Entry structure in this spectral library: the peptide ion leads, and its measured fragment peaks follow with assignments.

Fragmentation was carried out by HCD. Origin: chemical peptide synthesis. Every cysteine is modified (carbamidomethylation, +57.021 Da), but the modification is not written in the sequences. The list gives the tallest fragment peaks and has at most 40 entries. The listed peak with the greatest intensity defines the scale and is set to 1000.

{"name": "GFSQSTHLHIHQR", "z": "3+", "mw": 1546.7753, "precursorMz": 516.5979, "data": [[672.3487, 1000, "y11²⁺"], [177.1019, 892, "a2"], [564.8036, 490, "y9²⁺"], [120.0806, 449, "F immonium"], [690.3785, 335, "y5"], [440.2353, 250, "y3"], [620.3213, 229, "y10-NH3²⁺"], [205.0969, 178, "b2"], [553.3200, 177, "y4"], [470.7639, 156, "y7²⁺"], [803.4604, 150, "y6"], [521.2880, 146, "y8²⁺"], [663.8402, 126, "y11-NH3²⁺"], [628.8320, 111, "y10²⁺"], [216.0975, 102, "int. SQ"], [663.3441, 101, "y11-H2O²⁺"], [175.1189, 88, "y1"], [645.8248, 87], [619.8286, 87, "y10-H2O²⁺"], [654.3242, 78], [430.8852, 74], [303.1772, 74, "y2"], [448.5672, 71, "y11³⁺"], [110.0712, 71, "H immonium"], [442.5654, 71], [345.6928, 64, "y5²⁺"], [505.2552, 62], [413.8838, 62], [940.5211, 56, "y7"], [326.1448, 50, "int. STH"], [504.9190, 49], [251.1502, 43, "int. HL"], [1128.5961, 42, "y9"], [541.2330, 40], [664.3325, 40], [402.2332, 40, "y6²⁺"], [555.7977, 40, "y9-H2O²⁺"], [292.1282, 39, "b3"], [436.8878, 38], [791.3846, 34]]}
ID confidence: 0.99

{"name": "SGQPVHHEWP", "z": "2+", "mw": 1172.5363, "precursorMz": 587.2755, "data": [[529.7437, 1000, "b9²⁺"], [515.7463, 554], [901.4312, 398, "y7"], [1058.4796, 353, "b9"], [872.4003, 350, "b8"], [116.0707, 282, "y1"], [786.3681, 211, "y6-H2O"], [436.7039, 171, "b8²⁺"], [273.1191, 141, "b3"], [302.1497, 136, "y2"], [159.0917, 106, "W immonium"], [451.2195, 106, "y7²⁺"], [101.0711, 104, "Q immonium"], [285.1230, 74], [600.2893, 70, "int. PVHHE"], [145.0609, 65, "b2"], [743.3575, 50, "b7"], [162.0874, 48], [578.2697, 46, "parent-H2O²⁺"], [606.2975, 46, "b6"], [705.3097, 41, "y5"], [521.2311, 38, "b9-NH3²⁺"], [1030.4854, 37, "a9"], [538.7487, 34], [578.7635, 34, "parent-NH3²⁺"], [245.1243, 34, "a3"], [568.2516, 34, "y4"], [507.7519, 32], [506.2436, 32, "y8-H2O²⁺"], [507.2339, 30], [590.2465, 25, "int. HHEW"], [758.3769, 24], [449.2052, 22], [543.7606, 22, "y9²⁺"], [520.7398, 20, "b9-H2O²⁺"], [393.6887, 19, "y6-H2O²⁺"], [469.2393, 19, "b5"], [316.1291, 16, "int. EW"], [471.2471, 15, "int. PVHH"], [186.0871, 15, "int. GQ"]]}
ID confidence: 0.99

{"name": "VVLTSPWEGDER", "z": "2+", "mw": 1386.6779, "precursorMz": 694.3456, "data": [[888.3823, 1000, "y7"], [199.1435, 828, "b2"], [171.1488, 713, "a2"], [1076.4613, 619, "y9"], [975.4131, 542, "y8"], [1189.5463, 494, "y10"], [304.1604, 469, "y2"], [444.6949, 255, "y7²⁺"], [312.2267, 169, "b3"], [476.2098, 162, "y4"], [215.1384, 116, "int. LT"], [605.2490, 114, "y5"], [791.3253, 112, "y6"], [488.2116, 98, "y8²⁺"], [284.1633, 97], [175.1184, 88, "y1"], [187.1430, 68, "int. LT-CO"], [197.1274, 67, "int. LT-H2O"], [413.2748, 66, "b4"], [296.1967, 61], [395.2636, 55, "b4-H2O"], [479.2073, 50, "y8-H2O²⁺"], [871.3598, 50, "y7-NH3"], [369.2138, 49], [213.1588, 49, "int. VL"], [482.2955, 47, "b5-H2O"], [267.2062, 45], [129.1018, 43], [585.2288, 40, "int. PWEGD"], [185.1641, 38, "int. VL-CO"], [171.0763, 37], [136.0753, 37], [1172.5311, 35], [863.4182, 35], [266.1505, 34], [241.1553, 34], [201.1234, 33], [110.0707, 32], [464.2826, 32], [383.2292, 31]]}
ID confidence: 0.99